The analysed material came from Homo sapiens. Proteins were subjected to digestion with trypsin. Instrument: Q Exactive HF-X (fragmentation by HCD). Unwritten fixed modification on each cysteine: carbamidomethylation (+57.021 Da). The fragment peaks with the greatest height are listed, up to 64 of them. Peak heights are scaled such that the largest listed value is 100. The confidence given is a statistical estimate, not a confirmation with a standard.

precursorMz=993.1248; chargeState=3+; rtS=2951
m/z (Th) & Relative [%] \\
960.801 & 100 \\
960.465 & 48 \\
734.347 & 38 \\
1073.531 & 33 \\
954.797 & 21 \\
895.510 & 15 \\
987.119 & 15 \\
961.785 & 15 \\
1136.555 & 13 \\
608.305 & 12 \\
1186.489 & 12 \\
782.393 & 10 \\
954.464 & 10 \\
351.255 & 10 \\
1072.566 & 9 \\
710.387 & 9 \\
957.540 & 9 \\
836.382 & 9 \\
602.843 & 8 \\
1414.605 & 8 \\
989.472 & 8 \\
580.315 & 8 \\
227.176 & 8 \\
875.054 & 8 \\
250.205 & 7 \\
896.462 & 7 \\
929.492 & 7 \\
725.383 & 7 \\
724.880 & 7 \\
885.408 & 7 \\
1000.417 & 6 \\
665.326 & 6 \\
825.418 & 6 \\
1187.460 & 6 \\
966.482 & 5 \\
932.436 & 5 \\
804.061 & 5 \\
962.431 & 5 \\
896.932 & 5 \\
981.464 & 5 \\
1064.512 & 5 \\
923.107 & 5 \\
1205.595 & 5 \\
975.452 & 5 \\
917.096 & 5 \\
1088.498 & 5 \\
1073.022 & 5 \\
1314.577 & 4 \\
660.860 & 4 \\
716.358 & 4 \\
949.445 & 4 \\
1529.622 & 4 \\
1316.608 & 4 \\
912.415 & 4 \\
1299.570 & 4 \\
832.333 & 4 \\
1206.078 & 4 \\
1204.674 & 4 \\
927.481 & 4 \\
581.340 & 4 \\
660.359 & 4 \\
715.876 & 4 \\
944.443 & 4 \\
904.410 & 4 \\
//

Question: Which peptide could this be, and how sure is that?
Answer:
1. ILEDHGS[Phospho]PAGEIDDEDK[Label:2H(4)]DK[Label:2H(4)]DETETVK[Label:2H(4)]: 99%

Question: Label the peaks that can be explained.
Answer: 227.176 (b2) | 250.205 (y2) | 351.255 (y3) | 581.340 (y5) | 602.843 (y10++) | 608.305 (b5) | 660.359 (y11++) | 660.860 (y11++ iso1) | 665.326 (b6) | 710.387 (y6) | 715.876 (y12-H2O++) | 716.358 (y12-NH3++) | 724.880 (y12++) | 725.383 (y12++ iso1) | 734.347 (b7-H3PO4) | 782.393 (y13++) | 825.418 (y7) | 832.333 (b7) | 896.462 (y15++) | 904.410 (b17-H3PO4++) | 957.540 (y8) | 960.465 (p-H3PO4+++) | 960.801 (p-H3PO4+++ iso1) | 987.119 (p-H2O+++) | 989.472 (y17++) | 1000.417 (b9) | 1064.512 (y19-H2O++) | 1072.566 (y9) | 1073.531 (y19++) | 1088.498 (b11-H3PO4) | 1136.555 (y21-H3PO4++) | 1186.489 (b11) | 1204.674 (y10) | 1299.570 (b12) | 1316.608 (b13-H3PO4) | 1414.605 (b13) | 1529.622 (b14)